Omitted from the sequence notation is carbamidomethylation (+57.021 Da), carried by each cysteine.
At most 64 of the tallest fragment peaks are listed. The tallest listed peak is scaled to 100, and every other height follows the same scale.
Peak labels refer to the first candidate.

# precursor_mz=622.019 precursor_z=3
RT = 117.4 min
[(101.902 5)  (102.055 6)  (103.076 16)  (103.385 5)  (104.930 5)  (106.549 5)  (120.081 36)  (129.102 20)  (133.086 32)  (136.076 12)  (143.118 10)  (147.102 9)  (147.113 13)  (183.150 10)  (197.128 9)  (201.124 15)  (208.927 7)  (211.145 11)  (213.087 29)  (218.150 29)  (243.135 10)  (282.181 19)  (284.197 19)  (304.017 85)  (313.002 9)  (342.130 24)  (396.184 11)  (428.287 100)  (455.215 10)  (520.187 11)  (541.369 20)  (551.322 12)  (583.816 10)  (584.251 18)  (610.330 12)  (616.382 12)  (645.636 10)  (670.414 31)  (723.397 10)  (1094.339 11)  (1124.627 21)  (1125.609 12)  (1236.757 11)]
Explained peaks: {"102.055": "imm E", "129.102": "y1-H2O", "143.118": "a2", "147.113": "y1", "201.124": "y2-NH3", "218.150": "y2", "282.181": "internal PIA", "284.197": "b3", "342.130": "internal PDE", "428.287": "y4", "455.215": "internal PDEL", "541.369": "y5", "551.322": "b6-NH3", "670.414": "y6", "723.397": "b8-NH3", "1124.627": "y10"}
Candidates, best first:
  LGILGNATPDELEIPIAK	0.90
Explained intensity: 46%
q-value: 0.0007
Source protein: Type VI secretion protein, VC_A0114 family (HCBAA847_1601, A0AAI8QGN0)
Residues: 176-193

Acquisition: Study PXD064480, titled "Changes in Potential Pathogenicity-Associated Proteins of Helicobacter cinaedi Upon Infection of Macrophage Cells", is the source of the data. The origin of the sample is Helicobacter cinaedi CCUG 18818 = ATCC BAA-847. The protein sample was treated with trypsin for digestion. For these measurements the instrument was Q Exactive HF.